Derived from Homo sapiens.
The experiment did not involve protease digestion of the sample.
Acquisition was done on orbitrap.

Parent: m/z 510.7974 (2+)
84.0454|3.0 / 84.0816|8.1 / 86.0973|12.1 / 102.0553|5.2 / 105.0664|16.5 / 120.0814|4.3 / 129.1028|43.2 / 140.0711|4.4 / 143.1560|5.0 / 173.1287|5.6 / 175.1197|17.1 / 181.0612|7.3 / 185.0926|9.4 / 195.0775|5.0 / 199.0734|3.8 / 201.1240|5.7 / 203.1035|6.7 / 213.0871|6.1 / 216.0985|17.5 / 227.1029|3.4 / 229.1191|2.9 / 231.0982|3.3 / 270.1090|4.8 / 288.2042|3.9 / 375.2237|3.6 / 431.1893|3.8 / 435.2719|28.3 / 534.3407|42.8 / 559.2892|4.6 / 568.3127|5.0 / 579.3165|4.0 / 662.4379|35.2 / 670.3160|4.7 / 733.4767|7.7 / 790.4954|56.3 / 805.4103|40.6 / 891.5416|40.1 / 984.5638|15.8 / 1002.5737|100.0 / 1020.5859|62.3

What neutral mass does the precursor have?
Neutral mass = 2 × (m/z − 1.00728) = 1019.580 Da.

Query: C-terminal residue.
R, that is, arginine.

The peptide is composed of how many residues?
Residue count: 9.

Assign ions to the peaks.
175.1197 [y1]; 288.2042 [y2]; 435.2719 [y3]; 534.3407 [y4]; 662.4379 [y5]; 733.4767 [y6]; 790.4954 [y7]; 891.5416 [y8]; 231.0982 [b2]; 213.0871 [b2-H2O]; 270.1090 [b3-H2O]; 568.3127 [b6-H2O]; 102.0553 [a1]; 203.1035 [a2]; 1020.5859 [precursor]; 84.0454 [immonium E-H2O]; 84.0816 [immonium K-NH3]; 86.0973 [immonium L/I]; 120.0814 [immonium F]

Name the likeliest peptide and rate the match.
ETGAKVFLR (almost certain, 99%)

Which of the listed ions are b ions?
b2.

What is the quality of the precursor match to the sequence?
Calculation gives m/z 510.7955, hence an error of +3.8 ppm.

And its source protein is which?
KH homology domain-containing protein 4 (KHDC4, Q7Z7F0), residues 266 to 274.

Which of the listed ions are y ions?
y1, y2, y3, y4, y5, y6, y7 and y8.